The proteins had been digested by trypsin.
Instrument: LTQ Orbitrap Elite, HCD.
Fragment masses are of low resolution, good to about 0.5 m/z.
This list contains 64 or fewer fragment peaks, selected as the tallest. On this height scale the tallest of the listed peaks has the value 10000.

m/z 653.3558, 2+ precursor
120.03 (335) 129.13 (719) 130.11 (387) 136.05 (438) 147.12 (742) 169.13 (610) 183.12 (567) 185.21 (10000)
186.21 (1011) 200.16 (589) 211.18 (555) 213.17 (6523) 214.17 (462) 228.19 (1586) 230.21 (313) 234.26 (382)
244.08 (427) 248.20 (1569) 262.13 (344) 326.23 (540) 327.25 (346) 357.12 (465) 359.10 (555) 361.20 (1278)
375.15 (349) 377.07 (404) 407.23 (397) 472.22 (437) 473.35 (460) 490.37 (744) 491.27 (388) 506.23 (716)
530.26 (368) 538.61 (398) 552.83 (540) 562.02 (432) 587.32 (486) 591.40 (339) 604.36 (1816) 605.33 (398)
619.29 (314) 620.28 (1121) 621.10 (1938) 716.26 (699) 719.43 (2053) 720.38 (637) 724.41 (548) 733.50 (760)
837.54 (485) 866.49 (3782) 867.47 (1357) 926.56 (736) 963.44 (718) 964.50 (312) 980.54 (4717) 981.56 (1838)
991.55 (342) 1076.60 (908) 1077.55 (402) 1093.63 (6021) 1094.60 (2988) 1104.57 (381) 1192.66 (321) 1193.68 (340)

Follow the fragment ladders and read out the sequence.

The precursor ion (m/z 653.3558, charge 2+) has a neutral mass of 1304.697 Da.

y ladder, read from the C-terminal end, beginning with water plus a proton (19.018):
y1 147.12: +128.10 = K/Q
y2 248.20: +101.08 = T
y3 361.20: +113.00 = L/I
y4 490.37: +129.17 = E
y5 604.36: +113.99 = N
y6 719.43: +115.07 = D
y7 866.49: +147.06 = F
y8 980.54: +114.05 = N
y9 1093.63: +113.09 = L/I
y10 1192.66: +99.03 = V
Spacing between the final y ion and MH+: 113.04 = L/I

b series, N-terminal end first, starting from the mass of a proton (1.007):
b2 213.17: +212.16 = tentatively D + P, or L/I + V, order unknown
b3 326.23: +113.06 = L/I

The matching peptide is LVLNFDNEITK; 1304.698 Da is its calculated mass. Telling L from I or K from Q takes more than these masses.

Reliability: 99%
Matched peaks: 120.03 -> imm(F) | 129.13 -> y1-H2O | 147.12 -> y1 | 185.21 -> a2 | 213.17 -> b2 | 230.21 -> y2-H2O | 248.20 -> y2 | 326.23 -> b3 | 361.20 -> y3 | 473.35 -> y4-NH3 | 490.37 -> y4 | 604.36 -> y5 | 605.33 -> y5 iso1 | 719.43 -> y6 | 720.38 -> y6 iso1 | 866.49 -> y7 | 867.47 -> y7 iso1 | 963.44 -> y8-NH3 | 964.50 -> y8-NH3 iso1 | 980.54 -> y8 | 981.56 -> y8 iso1 | 1076.60 -> y9-NH3 | 1077.55 -> y9-NH3 iso1 | 1093.63 -> y9 | 1094.60 -> y9 iso1 | 1192.66 -> y10